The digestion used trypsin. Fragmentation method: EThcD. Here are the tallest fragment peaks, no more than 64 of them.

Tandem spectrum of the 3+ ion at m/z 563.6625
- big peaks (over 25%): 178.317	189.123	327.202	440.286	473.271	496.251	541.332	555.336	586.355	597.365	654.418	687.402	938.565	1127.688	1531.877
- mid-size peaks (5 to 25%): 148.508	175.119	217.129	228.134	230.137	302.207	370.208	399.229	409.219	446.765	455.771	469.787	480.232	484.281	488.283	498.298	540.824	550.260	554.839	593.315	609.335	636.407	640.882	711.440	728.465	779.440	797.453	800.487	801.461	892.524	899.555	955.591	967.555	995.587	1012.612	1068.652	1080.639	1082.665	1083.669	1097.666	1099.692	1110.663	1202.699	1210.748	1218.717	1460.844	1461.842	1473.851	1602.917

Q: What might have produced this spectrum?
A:
- AQAVTQVVLGILSYAR [99%]

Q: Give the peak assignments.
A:
175.119	y1
217.129	c2
230.137	z2
370.208	b4
409.219	y3
446.765	y8^2
480.232	z4
488.283	c5
496.251	y4
593.315	z5
609.335	y5
779.440	y7
797.453	b8
801.461	z15^2
892.524	y8
967.555	b10
1080.639	b11
1097.666	c11
1202.699	z11
1210.748	c12
1218.717	y11
1460.844	c14
1461.842	c14 M+1
1473.851	z14
1531.877	c15
1602.917	z15+H
Likely interfering peptide: NIVLTLGNIGI, 2+, precursor 563.85. Ions: y2 189.123, b2 228.134, y3 302.207, b3 327.202, b4 440.286, y5 473.271, b5 541.332, y6 586.355, b6 654.418, y7 687.402, b7 711.440, y8 800.487, y9 899.555, b9 938.565, b10 995.587